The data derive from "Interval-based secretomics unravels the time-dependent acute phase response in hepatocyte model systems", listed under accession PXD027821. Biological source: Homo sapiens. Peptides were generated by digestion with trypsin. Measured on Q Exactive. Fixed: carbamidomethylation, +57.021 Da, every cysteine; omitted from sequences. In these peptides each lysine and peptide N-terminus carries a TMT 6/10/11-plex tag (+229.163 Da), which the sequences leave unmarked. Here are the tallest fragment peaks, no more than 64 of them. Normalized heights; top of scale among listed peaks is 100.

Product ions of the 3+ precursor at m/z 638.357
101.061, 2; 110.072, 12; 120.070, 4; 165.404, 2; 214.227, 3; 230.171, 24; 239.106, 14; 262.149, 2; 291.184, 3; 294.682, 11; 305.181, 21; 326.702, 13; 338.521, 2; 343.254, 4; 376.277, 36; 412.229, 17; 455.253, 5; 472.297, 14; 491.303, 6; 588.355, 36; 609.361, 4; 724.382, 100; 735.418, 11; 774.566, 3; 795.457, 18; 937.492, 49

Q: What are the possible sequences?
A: LEHDVNIQFPDK (prob. 0.99)

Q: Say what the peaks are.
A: 376.28 (y1 +K), 491.30 (y2 +D), 588.36 (y3 +P), 294.68 (y3^2), 735.42 (y4 +F), 343.25 (b1 +L), 472.30 (b2 +E), 609.36 (b3 +H), 305.18 (b3^2), 724.38 (b4 +D), 412.23 (b5^2 +V), 937.49 (b6 +N), 110.07 (imm. H), 230.17 (whole tag)

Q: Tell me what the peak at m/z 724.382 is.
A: What appears at m/z 724.382 is b4, namely the first 4 residues (LEHD), charge 1+.

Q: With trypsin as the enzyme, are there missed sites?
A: None present.

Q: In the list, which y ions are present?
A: y1, y2, y3 and y4.

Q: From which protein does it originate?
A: Vigilin (HDLBP, Q00341), residues 1080 to 1091.